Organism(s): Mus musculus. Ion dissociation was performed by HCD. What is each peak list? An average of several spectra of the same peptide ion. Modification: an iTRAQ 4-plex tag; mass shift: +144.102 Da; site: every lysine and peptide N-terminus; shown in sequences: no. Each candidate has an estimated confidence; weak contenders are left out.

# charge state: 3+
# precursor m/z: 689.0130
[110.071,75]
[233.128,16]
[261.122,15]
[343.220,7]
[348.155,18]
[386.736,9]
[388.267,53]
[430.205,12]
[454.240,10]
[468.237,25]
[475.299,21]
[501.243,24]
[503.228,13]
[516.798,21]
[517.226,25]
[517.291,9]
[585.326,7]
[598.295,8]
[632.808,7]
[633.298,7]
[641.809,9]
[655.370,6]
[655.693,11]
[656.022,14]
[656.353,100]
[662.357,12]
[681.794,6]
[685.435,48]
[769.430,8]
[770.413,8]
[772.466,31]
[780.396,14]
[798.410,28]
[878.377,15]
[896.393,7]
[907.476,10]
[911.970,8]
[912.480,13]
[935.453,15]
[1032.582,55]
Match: SES[Phospho]APSLHPYSPLSPK
Certainty: 55%
Alternative assignments: S[Phospho]ESAPSLHPYSPLSPK, probability 40%
The peaks do not settle the modification site.
Protein match: RelA-associated inhibitor (Ppp1r13l, Q5I1X5); Location: 100-115; Taxon: Mus musculus
Ions assigned under the best match: 388.267 y2, 475.299 y3, 685.435 y5, 343.220 y5++, 772.466 y6, 386.736 y6++, 1032.582 y8, 516.798 y8++, 585.326 y9++, 769.430 y13++, 896.393 b7, 517.226 b8++, 430.205 b3-H3PO4, 501.243 b4-H3PO4, 598.295 b5-H3PO4, 798.410 b7-H3PO4, 878.377 b7-H2O, 468.237 b8-H3PO4++, 641.809 b11-H3PO4++, 681.794 b11-H2O++, 656.353 parent-H3PO4+++, 233.128 int PY-CO, 261.122 int PY, 348.155 int PYS, 110.071 Imm-H, 517.291 y8++ iso1